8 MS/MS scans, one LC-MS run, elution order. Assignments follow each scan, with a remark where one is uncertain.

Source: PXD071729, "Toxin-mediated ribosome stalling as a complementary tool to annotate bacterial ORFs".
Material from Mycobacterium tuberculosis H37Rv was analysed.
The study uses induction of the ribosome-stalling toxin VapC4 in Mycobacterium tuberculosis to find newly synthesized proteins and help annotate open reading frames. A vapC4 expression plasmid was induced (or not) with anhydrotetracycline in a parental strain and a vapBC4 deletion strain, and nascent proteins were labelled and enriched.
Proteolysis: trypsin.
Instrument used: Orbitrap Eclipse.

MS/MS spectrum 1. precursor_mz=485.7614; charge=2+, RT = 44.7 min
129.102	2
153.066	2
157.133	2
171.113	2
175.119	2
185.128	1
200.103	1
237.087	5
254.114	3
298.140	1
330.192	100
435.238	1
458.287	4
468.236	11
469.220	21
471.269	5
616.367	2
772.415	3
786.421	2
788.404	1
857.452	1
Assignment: TPPVC[+57.0215]GALR (leaning)
Labelled peaks: 171.113 [a(2)], 175.119 [y(1)], 435.238 [y(8)²⁺], 772.415 [y(7)]

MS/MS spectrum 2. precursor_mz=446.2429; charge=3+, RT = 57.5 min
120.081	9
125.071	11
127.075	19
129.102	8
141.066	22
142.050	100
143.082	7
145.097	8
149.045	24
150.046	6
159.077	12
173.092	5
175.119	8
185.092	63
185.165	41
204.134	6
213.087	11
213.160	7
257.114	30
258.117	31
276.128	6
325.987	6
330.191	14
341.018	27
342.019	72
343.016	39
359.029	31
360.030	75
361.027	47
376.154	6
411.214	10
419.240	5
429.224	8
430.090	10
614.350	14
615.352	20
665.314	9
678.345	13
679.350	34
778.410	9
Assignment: no reliable match

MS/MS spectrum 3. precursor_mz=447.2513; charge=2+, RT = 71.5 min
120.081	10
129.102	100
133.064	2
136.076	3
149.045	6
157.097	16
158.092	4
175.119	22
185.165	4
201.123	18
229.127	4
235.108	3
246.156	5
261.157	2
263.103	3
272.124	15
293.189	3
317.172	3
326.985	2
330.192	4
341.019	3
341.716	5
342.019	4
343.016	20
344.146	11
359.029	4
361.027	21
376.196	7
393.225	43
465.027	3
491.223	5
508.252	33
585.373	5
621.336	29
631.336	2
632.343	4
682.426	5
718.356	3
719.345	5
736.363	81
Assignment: unassigned
A peptide near this m/z would explain some peaks: GVDLDFAR, charge 2, m/z 446.73; its peaks: 157.097 [b(2)], 175.119 [y(1)], 246.156 [y(2)], 272.124 [b(3)], 393.225 [y(3)], 508.252 [y(4)], 621.336 [y(5)], 736.363 [y(6)]

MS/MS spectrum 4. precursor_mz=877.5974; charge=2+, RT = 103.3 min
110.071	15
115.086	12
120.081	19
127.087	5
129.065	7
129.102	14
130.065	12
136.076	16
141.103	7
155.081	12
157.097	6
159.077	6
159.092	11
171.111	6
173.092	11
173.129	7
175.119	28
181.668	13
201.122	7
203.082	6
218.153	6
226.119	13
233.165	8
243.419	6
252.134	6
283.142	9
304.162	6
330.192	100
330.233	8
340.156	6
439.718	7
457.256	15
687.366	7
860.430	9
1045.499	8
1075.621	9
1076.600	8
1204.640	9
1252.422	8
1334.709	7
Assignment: unknown

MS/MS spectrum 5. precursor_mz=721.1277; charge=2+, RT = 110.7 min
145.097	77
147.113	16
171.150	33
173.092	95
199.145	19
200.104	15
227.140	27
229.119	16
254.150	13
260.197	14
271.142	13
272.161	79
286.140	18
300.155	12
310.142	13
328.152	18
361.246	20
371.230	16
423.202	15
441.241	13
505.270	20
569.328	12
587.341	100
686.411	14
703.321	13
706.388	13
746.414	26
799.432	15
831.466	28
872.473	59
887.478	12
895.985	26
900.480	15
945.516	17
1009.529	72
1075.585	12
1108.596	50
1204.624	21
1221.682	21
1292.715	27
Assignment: unassigned
A peptide near this m/z would explain some peaks: TAVVEGLAQAIVHGEVPETLK, charge 3, m/z 721.07; its peaks: 147.113 [y(1)], 173.092 [b(2)], 260.197 [y(2)], 272.161 [b(3)], 361.246 [y(3)], 371.230 [b(4)], 587.341 [y(5)], 686.411 [y(6)], 872.473 [y(8)], 1009.529 [y(9)], 1108.596 [y(10)], 1221.682 [y(11)], 1292.715 [y(12)]

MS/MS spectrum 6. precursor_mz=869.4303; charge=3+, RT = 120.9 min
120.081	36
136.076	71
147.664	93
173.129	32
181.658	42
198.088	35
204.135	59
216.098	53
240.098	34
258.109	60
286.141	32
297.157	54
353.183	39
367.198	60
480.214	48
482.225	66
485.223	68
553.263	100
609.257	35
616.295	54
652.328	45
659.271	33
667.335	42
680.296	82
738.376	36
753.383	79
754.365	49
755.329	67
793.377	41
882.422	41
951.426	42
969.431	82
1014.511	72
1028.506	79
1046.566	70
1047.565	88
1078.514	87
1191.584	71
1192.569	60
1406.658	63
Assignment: no confident match

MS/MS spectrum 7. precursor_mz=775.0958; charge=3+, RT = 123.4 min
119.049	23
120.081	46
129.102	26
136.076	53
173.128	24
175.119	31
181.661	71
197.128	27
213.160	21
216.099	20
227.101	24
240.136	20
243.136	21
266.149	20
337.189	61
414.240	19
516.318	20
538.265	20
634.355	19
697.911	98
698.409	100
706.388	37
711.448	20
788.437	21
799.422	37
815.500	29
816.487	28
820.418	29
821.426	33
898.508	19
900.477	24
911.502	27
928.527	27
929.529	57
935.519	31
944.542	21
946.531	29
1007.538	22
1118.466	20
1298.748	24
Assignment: not identified

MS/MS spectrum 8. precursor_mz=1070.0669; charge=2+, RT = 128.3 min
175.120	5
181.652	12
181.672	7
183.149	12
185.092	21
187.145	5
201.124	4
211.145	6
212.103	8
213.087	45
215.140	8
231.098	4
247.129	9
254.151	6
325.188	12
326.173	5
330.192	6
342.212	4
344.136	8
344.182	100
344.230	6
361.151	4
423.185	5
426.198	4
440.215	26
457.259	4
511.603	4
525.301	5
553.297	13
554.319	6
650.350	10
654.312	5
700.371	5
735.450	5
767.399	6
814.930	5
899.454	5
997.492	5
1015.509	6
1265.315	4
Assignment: TLEVDGGLTFPNLDLPIPDL (fairly confident)
Labelled peaks: 187.145 [a(2)], 215.140 [b(2)], 247.129 [y(2)], 325.188 [int(PNL)], 326.173 [b(3)-H2O], 344.182 [b(3)], 440.215 [int(PNLD)], 553.297 [int(PNLDL)], 554.319 [y(5)], 650.350 [int(PNLDLP)], 654.312 [b(7)-H2O], 767.399 [b(8)-H2O], 1015.509 [b(10)-H2O]